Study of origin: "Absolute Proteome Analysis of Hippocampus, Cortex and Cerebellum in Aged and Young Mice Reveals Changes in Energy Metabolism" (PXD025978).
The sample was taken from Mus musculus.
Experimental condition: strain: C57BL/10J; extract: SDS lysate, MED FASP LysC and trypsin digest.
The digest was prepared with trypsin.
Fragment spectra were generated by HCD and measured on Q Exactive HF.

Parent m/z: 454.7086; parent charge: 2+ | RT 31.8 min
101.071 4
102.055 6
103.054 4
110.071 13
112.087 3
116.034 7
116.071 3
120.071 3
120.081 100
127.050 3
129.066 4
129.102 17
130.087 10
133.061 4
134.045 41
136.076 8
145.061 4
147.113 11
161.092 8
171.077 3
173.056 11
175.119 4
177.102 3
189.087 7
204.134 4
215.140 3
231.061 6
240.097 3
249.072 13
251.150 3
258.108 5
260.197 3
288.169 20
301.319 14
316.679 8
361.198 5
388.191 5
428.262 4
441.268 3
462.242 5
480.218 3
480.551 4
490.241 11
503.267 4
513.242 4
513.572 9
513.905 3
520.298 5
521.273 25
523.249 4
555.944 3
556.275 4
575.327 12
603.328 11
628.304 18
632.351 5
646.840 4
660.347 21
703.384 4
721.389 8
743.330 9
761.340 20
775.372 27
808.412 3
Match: FGRELGDD
Est. probability: 0.99
Alternatives: none
Elemental formula: C38H57N11O15
Mass error: -1.0 ppm
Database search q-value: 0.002
Order not shown by the fragments: G2-R3
Interpreted peaks:
101.071 4 ?
102.055 6 immonium E
103.054 4 ?
110.071 13 ?
112.087 3 immonium R-NH3
116.034 7 y1-H2O
116.071 3 ?
120.071 3 ?
120.081 100 immonium F
127.050 3 ?
129.066 4 ?
129.102 17 ?
130.087 10 ?
133.061 4 ?
134.045 41 y1
136.076 8 ?
145.061 4 internal-GD-CO
147.113 11 ?
161.092 8 ?
171.077 3 ?
173.056 11 internal-GD
175.119 4 ?
177.102 3 a2
189.087 7 ?
204.134 4 ?
215.140 3 ?
231.061 6 y2-H2O
240.097 3 ?
249.072 13 y2
251.150 3 ?
258.108 5 ?
260.197 3 ?
288.169 20 ?
301.319 14 ?
316.679 8 ?
361.198 5 b3
388.191 5 b7²⁺
428.262 4 ?
441.268 3 ?
462.242 5 a4
480.218 3 ?
480.551 4 ?
490.241 11 b4
503.267 4 ?
513.242 4 ?
513.572 9 ?
513.905 3 ?
520.298 5 ?
521.273 25 ?
523.249 4 ?
555.944 3 ?
556.275 4 ?
575.327 12 a5
603.328 11 b5
628.304 18 ?
632.351 5 a6
646.840 4 ?
660.347 21 b6
703.384 4 ?
721.389 8 ?
743.330 9 y7-H2O
761.340 20 y7
775.372 27 b7
808.412 3 ?